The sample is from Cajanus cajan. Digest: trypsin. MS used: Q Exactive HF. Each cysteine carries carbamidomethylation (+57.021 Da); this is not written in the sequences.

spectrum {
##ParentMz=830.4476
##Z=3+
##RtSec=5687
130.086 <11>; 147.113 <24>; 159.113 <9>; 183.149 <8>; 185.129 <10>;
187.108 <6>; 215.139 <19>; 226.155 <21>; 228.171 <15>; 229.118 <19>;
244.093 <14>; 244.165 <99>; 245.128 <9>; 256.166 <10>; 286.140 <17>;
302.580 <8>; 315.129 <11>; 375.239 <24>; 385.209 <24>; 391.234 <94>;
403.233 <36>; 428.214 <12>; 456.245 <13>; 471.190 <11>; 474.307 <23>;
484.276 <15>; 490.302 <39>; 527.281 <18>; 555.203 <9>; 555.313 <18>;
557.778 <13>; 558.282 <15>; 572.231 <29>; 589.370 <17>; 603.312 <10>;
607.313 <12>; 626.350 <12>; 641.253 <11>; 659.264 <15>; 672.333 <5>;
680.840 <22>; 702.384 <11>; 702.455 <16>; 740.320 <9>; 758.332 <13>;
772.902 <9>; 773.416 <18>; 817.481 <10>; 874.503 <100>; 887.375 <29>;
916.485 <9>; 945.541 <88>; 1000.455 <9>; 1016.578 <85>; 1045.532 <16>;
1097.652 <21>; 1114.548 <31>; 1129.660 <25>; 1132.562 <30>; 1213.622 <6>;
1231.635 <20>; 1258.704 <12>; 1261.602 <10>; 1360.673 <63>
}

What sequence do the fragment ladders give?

Precursor neutral mass is 2488.321 Da (m/z 830.4476, charge state 3+).

y series (read from the C-terminus; start 19.018, water plus a proton):
y1 147.113: +128.095 = K
y2 244.165: +97.052 = P
y3 391.234: +147.069 = F
y4 490.302: +99.068 = V
y5 589.370: +99.068 = V
y6 702.455: +113.085 = L/I
y7 817.481: +115.026 = D
y8 874.503: +57.022 = G
y9 945.541: +71.038 = A
y10 1016.578: +71.037 = A
y11 1129.660: +113.082 = L/I
y12 1258.704: +129.044 = E
Last y ion to whole peptide (MH+): 1230.62 = a stretch that the mass alone does not identify

Take a proton (1.007) as the start and read the b series from the N-terminus:
b2 228.171: +227.164 = maybe K + V; order not shown
b4 474.307: +246.136 = maybe F + V; order not shown
b? 916.485: +442.178 = a stretch that the mass alone does not identify
b? 1045.532: +129.047 = E
b? 1132.562: +87.030 = S
b? 1231.635: +99.073 = V
b? 1360.673: +129.038 = E

Together the steps give <gap 227.164><gap 246.136><gap 442.178>ESVELAAGDLVVFPK, with each open stretch written as its mass. Leu and Ile weigh the same, so both are written L.

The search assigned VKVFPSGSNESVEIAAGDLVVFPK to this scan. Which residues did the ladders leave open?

- VK: calculated 227.163, observed 227.164
- VF: calculated 246.137, observed 246.136
- PSGSN: calculated 442.181, observed 442.178
Peptide mass: 2488.321 Da (calculated).

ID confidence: almost certain
Ions assigned:
- y1-NH3, 130.09
- y1, 147.11
- int SV-CO, 159.11
- int IA, 185.13
- int SV, 187.11
- y2-H2O, 226.16
- b2, 228.17
- int VE, 229.12
- int NE, 244.09
- y2, 244.17
- int FP, 245.13
- int IAA, 256.17
- int GDL, 286.14
- int AAGD, 315.13
- int KVF, 375.24
- int EIAA, 385.21
- y3, 391.23
- b4, 474.31
- y4, 490.30
- b11-H2O^2, 557.78
- b11-H2O^2 13C, 558.28
- int PSGSNE, 572.23
- y5, 589.37
- b12-H2O^2, 607.31
- b13-NH3^2, 672.33
- b13^2, 680.84
- y6, 702.46
- b15^2, 772.90
- y7, 817.48
- y8, 874.50
- b9, 916.49
- y9, 945.54
- y10, 1016.58
- b10, 1045.53
- b11-H2O, 1114.55
- y11, 1129.66
- b11, 1132.56
- b12-H2O, 1213.62
- b12, 1231.64
- y12, 1258.70
- b13, 1360.67